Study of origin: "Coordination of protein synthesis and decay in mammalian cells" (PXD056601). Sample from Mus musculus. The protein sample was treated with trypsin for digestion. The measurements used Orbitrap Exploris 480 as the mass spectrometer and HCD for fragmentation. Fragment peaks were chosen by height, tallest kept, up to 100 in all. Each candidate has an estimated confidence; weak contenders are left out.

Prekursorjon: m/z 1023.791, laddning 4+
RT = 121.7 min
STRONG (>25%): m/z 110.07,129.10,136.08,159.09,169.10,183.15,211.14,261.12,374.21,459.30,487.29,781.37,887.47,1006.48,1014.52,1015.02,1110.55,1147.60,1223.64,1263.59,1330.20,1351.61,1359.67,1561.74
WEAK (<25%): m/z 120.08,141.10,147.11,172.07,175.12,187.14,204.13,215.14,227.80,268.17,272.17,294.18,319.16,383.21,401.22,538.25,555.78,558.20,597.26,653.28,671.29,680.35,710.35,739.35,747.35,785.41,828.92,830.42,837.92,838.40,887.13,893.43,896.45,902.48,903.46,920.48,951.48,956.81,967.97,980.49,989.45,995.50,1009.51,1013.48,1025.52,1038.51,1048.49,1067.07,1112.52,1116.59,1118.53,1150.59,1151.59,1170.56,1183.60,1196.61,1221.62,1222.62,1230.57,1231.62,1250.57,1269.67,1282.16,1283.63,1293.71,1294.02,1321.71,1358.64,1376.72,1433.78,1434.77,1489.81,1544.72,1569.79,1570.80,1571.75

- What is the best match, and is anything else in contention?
  ITWLAESTHALPIPAVC[Carbamidomethyl]VTYEHLITKPVLGKDEDFK
Probability correct: 99%
Also possible: none

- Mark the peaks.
  110.07 [immonium H], 120.08 [immonium F], 129.10 [y1-H2O], 136.08 [immonium Y], 147.11 [y1], 159.09 [immonium W], 187.14 [a2], 215.14 [b2], 268.17 [internal-PAV], 294.18 [y2], 383.21 [y10 3+], 401.22 [b3], 538.25 [y4], 555.78 [b10 2+], 653.28 [y5], 781.37 [y6], 838.40 [y7], 887.13 [y23 3+], 887.47 [y23 3+ M+1], 902.48 [b8], 951.48 [y8], 1067.07 [y18 2+], 1110.55 [b10], 1116.59 [y19 2+], 1147.60 [y10], 1196.61 [y20 2+], 1223.64 [b11], 1321.71 [y23-NH3 2+], 1330.20 [y23 2+], 1376.72 [y12], 1433.78 [b13], 1489.81 [y13]
Apparently also in the isolation window: IPYLPITNFNQNWQDGK [z=2] - 204.13 [y2], 211.14 [b2], 319.16 [y3], 374.21 [b3], 487.29 [b4], 747.35 [y6], 989.45 [y8], 1351.61 [y11], 1561.74 [y13]